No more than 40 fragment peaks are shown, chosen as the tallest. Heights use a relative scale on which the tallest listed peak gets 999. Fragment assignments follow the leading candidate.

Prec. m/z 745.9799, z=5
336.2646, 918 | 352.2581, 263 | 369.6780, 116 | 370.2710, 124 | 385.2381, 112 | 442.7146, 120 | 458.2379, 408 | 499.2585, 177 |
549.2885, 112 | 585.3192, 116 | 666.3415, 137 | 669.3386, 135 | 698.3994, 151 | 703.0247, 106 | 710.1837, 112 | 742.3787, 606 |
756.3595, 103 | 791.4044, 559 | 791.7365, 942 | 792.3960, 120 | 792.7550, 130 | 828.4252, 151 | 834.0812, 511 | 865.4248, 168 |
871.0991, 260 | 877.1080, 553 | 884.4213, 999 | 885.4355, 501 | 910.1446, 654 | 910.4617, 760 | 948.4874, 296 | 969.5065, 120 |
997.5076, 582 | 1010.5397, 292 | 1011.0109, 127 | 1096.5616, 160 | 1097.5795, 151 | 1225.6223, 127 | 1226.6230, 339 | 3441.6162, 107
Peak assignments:
369.68,b8-H2O 2+
442.71,b9 2+
458.24,b4
499.26,b10 2+
669.34,b7
698.40,y13 2+
742.38,y20 3+
756.36,b8
791.40,y21 3+
791.74,y21 3+ 13C
792.40,b15-H2O 2+
834.08,y22 3+
865.42,b16 2+
877.11,y23 3+
884.42,b9
910.14,y24 3+
969.51,a10
997.51,b10
1096.56,b11
1225.62,b12
1226.62,b12 13C
Rank 1: ARTEPGGSQLVEQFTQQDLEDGRLGLEVGRPEGR isolated at M+1, good
PTMs: none
Explained intensity: 62%
Backbone bonds with an ion: 11 of 33
From protein: Chondroitin sulfate proteoglycan 4 (CSPG4, Q6UVK1)
Protein's organism: Homo sapiens
Residues whose order the peaks leave open: A1-E4, P5-G7, T15-Q16, Q17-D21, G22-R34

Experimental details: The biological source of the sample is Homo sapiens. Conditions of this sample: strain: U2OS; extract: His10-SUMO-2 conjugate purification (denaturing). For digestion, trypsin was used. Fragmentation type: HCD.